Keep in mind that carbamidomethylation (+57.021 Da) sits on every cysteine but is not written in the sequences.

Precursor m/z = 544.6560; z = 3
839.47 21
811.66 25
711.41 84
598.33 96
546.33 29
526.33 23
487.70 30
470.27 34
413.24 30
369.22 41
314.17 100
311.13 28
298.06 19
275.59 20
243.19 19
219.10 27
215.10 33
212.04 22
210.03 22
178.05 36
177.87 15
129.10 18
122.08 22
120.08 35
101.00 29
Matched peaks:
y3 +PPR	369.22
y4 +T	470.27
y5 +Q	598.33
y6 +L	711.41
y7 +Q	839.47
b2 +VD	215.10
b3 +V	314.17
b4 +V	413.24
b5 +L	526.33
What it could be:
  VDVVLGPIQLQTPPR, probability 99%
Intensity explained: 54% | Bonds covered: 9 of 14 | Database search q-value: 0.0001 | Protein: Scavenger receptor cysteine-rich domain-containing protein DMBT1 (DMBT1, Q9UGM3)

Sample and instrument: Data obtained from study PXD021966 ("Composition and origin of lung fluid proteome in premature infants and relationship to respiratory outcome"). Biological source: Homo sapiens. Recorded for this sample: material: tracheal aspirate; clinical group: intubated premature infant with lung injury. The digestion used trypsin. Instrument: Q Exactive (fragmentation by HCD).